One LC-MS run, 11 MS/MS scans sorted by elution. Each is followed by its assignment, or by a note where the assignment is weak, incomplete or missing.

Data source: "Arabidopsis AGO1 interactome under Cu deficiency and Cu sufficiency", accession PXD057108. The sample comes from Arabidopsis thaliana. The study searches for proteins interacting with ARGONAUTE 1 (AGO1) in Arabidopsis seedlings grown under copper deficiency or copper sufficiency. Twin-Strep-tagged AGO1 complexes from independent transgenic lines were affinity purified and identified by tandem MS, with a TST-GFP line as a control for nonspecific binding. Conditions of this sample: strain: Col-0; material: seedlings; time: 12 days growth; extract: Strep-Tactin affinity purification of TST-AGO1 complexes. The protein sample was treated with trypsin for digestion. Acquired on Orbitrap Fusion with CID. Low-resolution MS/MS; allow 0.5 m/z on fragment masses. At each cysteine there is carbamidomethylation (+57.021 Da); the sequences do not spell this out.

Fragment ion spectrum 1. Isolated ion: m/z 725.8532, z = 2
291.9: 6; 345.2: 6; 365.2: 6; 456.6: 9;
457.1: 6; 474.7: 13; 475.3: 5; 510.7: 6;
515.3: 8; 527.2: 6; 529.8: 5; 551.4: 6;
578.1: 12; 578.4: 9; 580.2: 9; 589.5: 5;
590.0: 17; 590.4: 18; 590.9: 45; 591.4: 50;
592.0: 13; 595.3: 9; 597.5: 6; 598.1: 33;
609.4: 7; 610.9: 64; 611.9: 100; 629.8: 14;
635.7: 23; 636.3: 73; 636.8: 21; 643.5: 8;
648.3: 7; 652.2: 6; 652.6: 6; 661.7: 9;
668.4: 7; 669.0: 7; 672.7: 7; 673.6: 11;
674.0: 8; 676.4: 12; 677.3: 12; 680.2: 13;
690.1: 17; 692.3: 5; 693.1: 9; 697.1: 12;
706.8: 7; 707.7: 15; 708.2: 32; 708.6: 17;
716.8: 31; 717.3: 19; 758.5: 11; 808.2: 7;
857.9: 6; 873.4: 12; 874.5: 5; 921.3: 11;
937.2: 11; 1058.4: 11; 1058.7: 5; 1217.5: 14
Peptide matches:
  VGVHHLDDSQQ[Deamidated]SK [low, 50%]
  VGVHHLDDSQ[Deamidated]QSK [low, 45%]
From protein: Protein RAE1 (RAE1, Q38942)
Marked peaks, assuming the first: 578.1 y5, 693.1 y6 +D, 808.2 y7 +D, 921.3 y8 +L, 1058.4 y9 +H, 529.8 y9 2+, 598.1 y10 2+ +H, 643.5 b6, 758.5 b7 +D, 873.4 b8 +D, 1217.5 b11 +SQQ[Deamidated], 345.2 y3-H2O, 365.2 a4, 676.4 y12 2+ or y6-NH3, 716.8 parent-H2O 2+, 874.5 b8 isotope

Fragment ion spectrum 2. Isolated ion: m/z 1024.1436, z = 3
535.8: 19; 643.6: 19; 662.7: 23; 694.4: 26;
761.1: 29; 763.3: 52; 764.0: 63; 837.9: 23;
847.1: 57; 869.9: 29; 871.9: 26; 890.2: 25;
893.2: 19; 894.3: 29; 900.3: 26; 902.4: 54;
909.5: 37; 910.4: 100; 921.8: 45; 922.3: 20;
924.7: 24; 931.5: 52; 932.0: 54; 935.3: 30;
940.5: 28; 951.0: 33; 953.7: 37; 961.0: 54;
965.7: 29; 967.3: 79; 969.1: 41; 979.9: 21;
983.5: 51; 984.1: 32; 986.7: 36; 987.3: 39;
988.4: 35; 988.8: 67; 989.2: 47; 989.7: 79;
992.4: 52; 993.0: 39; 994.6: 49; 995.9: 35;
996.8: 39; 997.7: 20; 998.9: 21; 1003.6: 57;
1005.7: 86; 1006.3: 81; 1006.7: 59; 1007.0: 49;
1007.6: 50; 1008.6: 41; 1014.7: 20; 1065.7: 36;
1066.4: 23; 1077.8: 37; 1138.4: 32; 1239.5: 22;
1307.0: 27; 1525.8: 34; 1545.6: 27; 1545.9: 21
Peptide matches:
  SSSAAGYGKGAGAPGSAPAPSTYPDN[Deamidated]SSLSSNR [very low, 20%]
  SSSAAGYGKGAGAPGSAPAPSTYPDNSSLSSN[Deamidated]R [very low, 20%]
  none of these [low, 60%]
Marked peaks, assuming the first: 1525.8 y14, 1003.6 y20 2+, 994.6 b12, 1065.7 b13 +A, 1545.6 b19, 1239.5 b28-NH3 2+ or b28-H2O 2+

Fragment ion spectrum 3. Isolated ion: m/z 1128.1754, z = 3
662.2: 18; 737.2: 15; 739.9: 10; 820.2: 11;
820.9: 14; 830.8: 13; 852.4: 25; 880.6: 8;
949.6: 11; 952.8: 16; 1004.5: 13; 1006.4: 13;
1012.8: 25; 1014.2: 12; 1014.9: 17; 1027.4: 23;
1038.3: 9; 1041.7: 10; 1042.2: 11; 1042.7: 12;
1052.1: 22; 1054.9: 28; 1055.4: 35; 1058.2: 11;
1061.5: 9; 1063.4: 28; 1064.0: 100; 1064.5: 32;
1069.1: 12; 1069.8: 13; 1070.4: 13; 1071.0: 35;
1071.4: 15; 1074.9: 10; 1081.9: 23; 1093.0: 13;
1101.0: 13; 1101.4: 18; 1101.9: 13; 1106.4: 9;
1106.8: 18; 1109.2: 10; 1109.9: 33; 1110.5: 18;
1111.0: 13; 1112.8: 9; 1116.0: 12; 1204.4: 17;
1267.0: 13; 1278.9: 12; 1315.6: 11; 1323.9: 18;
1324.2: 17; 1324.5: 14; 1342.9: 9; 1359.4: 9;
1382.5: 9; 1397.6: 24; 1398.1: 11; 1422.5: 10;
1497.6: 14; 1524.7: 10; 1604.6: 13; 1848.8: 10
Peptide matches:
  AETSSLFNSEQNNQQPQTHSSM[Oxidation]EKPQFDR at M+1 [very low, 25%]
  AETSSLFNSEQNN[Deamidated]QQPQTHSSM[Oxidation]EKPQFDR [very low, 15%]
  AETSSLFNSEQNNQQ[Deamidated]PQTHSSM[Oxidation]EKPQFDR [very low, 15%]
  AETSSLFNSEQNNQ[Deamidated]QPQTHSSM[Oxidation]EKPQFDR [very low, 15%]
  none of these [very low, 30%]
Marked peaks, assuming the first: 662.2 y5, 739.9 y12 2+, 852.4 y14 2+ +PQ, 1267.0 y21 2+, 1323.9 y22 2+ +N, 1397.6 y23 2+ +F, 1497.6 y25 2+ +SL, 1061.5 y27 3+ +TS, 1422.5 b13, 952.8 b17 2+, 1071.0 b19 2+ +TH, 1604.6 b28 2+, 1055.4 y27-H2O 3+, 1064.0 b28-H2O 3+

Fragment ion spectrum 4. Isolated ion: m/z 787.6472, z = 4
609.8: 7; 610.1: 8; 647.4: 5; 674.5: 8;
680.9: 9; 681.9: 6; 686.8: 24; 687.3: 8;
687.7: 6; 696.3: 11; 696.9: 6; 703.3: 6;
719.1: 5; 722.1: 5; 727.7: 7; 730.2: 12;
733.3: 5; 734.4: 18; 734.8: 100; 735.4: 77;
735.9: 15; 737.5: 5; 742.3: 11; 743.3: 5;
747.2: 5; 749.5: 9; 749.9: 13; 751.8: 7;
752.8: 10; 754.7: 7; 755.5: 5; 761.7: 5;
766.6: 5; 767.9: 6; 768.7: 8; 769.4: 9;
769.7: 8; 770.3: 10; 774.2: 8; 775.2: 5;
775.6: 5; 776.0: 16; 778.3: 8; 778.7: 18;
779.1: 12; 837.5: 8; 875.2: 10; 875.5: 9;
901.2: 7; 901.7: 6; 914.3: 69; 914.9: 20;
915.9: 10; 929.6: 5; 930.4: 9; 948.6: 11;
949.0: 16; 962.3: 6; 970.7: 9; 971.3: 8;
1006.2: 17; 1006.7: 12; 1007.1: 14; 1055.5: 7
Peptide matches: unknown

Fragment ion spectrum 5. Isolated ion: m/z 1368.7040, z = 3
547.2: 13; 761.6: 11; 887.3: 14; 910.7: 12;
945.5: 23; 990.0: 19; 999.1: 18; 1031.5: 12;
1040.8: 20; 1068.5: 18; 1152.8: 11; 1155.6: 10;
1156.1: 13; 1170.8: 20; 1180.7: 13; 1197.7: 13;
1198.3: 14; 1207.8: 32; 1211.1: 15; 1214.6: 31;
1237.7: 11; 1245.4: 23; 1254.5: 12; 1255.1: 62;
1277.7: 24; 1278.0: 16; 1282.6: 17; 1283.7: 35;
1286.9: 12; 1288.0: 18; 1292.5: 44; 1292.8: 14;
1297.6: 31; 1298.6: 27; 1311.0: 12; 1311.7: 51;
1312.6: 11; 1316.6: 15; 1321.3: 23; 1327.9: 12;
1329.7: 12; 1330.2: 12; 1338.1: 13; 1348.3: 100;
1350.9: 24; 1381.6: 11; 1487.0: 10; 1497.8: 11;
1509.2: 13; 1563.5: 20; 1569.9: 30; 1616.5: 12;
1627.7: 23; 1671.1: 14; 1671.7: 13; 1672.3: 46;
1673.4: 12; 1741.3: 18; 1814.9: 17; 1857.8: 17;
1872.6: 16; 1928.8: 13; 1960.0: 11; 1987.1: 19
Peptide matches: unassigned

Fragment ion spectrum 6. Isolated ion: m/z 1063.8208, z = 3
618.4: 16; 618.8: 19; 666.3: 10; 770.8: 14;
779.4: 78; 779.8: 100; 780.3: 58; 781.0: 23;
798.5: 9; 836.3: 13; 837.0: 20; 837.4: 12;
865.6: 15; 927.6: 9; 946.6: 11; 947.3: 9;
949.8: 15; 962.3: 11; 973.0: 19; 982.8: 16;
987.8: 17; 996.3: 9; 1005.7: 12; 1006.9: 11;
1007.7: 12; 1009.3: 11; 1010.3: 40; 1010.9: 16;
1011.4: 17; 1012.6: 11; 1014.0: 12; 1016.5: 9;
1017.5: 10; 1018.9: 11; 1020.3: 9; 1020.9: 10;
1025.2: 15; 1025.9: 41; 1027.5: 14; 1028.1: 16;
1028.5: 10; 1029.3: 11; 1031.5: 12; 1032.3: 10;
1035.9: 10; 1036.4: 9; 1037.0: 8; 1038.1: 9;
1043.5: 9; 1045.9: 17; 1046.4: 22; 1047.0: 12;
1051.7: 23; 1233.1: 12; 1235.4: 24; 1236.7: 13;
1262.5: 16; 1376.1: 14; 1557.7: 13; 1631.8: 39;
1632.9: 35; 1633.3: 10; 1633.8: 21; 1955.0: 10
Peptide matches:
  QQPPAGSTPSQQFYNPPQPQPSMYDGAGGR at M+1 [very low, 15%]
  QQPPAGSTPSQQFYN[Deamidated]PPQPQPSMYDGAGGR [very low, 15%]
  QQPPAGSTPSQQ[Deamidated]FYNPPQPQPSMYDGAGGR [very low, 10%]
  QQPPAGSTPSQ[Deamidated]QFYNPPQPQPSMYDGAGGR [very low, 10%]
  none of these [low, 50%]
Marked peaks, assuming the first: 1010.3 y10, 1235.4 y12 +PQ, 618.4 y12 2+, 1557.7 y15 +PPQ, 779.8 y15 2+, 1262.5 y23 2+, 666.3 b7, 1631.8 b15, 1025.9 b19 2+, 1632.9 b15 isotope

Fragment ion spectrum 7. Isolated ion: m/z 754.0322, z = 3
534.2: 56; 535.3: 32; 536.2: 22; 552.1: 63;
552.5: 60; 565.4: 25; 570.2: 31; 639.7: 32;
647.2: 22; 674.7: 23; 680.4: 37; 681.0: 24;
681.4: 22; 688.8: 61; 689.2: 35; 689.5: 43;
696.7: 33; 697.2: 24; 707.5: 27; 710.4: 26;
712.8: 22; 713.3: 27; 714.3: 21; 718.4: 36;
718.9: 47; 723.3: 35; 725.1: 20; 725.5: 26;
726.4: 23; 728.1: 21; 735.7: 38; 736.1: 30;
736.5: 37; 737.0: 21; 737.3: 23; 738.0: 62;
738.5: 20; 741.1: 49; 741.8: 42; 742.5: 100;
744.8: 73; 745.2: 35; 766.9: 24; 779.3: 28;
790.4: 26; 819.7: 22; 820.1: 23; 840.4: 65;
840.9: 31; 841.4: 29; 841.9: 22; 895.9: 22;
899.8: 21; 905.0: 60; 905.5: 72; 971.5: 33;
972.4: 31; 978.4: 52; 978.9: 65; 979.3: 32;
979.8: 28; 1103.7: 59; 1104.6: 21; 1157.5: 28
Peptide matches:
  SSEFEFRPPASNMVYAELGK at M+1 [high, 90%]
Modified residues: none; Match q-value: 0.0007
Marked peaks: 680.4 y6, 779.3 y7 +V, 688.8 y13 2+, 766.9 y14 2+ +R, 840.4 y15 2+ +F, 905.0 y16 2+ +E, 978.9 y17 2+ +F, 741.1 b13 2+, 790.4 b14 2+ +V

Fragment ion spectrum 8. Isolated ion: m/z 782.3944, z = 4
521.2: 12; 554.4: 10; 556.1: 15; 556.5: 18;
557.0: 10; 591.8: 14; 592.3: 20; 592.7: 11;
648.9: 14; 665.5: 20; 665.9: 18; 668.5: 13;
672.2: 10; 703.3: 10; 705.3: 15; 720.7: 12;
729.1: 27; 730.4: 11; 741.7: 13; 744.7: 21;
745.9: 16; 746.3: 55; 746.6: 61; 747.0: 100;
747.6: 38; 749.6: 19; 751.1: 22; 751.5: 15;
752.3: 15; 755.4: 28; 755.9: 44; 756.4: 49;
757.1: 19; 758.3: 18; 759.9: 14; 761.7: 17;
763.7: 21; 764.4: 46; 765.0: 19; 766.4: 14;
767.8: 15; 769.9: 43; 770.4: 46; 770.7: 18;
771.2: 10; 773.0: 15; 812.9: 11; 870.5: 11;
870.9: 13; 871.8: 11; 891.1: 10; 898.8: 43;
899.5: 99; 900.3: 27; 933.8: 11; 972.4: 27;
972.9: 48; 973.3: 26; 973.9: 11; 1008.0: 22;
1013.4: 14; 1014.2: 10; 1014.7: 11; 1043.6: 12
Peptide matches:
  LLQQAKSEAAAAFGNDGCYLEKFVQNPR at M+1 [low, 60%]
  LLQQAKSEAAAAFGNDGCYLEKFVQN[Deamidated]PR [very low, 5%]
  none of these [very low, 35%]
Marked peaks, assuming the first: 755.9 y12 2+, 898.8 y15 2+ +GND, 972.9 y16 2+ +F, 1008.0 y17 2+ +A, 1043.6 y18 2+ +A, 554.4 b5, 556.5 b11 2+, 751.1 b15 2+, 665.5 b13 2+ or b6-NH3

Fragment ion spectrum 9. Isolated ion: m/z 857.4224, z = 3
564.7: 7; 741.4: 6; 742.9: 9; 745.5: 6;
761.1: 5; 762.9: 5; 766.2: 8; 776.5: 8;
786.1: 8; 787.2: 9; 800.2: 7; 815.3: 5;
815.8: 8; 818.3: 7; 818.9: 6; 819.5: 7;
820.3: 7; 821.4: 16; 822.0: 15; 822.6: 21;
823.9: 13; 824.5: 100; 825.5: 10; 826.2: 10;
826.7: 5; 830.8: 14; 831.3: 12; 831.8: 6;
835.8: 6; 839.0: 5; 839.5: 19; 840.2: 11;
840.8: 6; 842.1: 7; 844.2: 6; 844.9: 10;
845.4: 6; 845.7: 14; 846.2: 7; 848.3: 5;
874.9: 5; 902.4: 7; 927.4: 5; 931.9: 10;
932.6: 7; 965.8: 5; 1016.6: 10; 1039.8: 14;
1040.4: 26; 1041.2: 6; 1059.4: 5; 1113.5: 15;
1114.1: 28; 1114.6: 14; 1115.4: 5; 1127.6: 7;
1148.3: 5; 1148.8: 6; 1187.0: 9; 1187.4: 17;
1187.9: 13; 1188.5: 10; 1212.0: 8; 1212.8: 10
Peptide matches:
  VPFFTDDEESSSTPKADALFIPR at M+1 [high, 90%]
Modified residues: none; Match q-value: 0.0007
Marked peaks: 831.3 y7, 902.4 y8 +A, 1127.6 y10 +PK, 745.5 y14 2+, 931.9 y17 2+ +DEE, 1040.4 y19 2+ +TD, 1113.5 y20 2+ +F, 1187.4 y21 2+ +F, 824.5 y22 3+ +P, 927.4 b17 2+

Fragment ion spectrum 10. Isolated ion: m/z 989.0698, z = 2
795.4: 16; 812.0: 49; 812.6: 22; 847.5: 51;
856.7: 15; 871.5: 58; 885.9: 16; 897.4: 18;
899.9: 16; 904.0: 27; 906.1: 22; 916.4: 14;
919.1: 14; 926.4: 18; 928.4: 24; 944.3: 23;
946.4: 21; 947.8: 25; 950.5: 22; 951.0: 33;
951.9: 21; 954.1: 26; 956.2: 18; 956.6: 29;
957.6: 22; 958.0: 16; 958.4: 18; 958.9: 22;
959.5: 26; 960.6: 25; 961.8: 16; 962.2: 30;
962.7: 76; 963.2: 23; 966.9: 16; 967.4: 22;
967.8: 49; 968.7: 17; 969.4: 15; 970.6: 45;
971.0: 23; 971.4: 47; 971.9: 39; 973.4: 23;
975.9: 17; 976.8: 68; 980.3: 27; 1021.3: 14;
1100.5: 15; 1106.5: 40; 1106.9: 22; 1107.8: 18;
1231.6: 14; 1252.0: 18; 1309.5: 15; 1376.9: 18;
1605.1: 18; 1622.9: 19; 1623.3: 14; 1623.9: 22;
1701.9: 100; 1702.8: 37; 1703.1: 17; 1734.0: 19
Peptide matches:
  GLIAPDGGKLVELIVEEPK [moderate, 65%]
  none of these [very low, 35%]
Marked peaks: 956.6 y8, 1622.9 y15, 812.0 y15 2+, 847.5 y16 2+ +A, 904.0 y17 2+ +I, 1376.9 b14, 1605.1 b16 +VE, 1734.0 b17 +E, 980.3 parent-H2O 2+, 957.6 y8 isotope

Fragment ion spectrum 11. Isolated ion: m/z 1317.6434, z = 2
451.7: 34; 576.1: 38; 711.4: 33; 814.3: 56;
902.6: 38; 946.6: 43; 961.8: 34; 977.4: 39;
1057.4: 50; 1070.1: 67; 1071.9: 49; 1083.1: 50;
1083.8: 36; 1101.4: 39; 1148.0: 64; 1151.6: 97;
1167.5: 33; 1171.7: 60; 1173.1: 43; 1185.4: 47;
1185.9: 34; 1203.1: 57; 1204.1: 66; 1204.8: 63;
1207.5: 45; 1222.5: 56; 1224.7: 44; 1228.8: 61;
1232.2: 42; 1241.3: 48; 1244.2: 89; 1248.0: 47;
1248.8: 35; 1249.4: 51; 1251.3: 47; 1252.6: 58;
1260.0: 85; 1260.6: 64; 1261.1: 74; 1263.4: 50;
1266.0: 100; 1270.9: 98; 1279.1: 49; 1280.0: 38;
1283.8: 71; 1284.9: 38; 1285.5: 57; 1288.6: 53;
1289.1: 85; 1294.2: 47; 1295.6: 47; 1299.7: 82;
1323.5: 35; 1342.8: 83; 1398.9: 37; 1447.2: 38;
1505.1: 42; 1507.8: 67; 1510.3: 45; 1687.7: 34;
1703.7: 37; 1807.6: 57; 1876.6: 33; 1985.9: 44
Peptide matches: not identified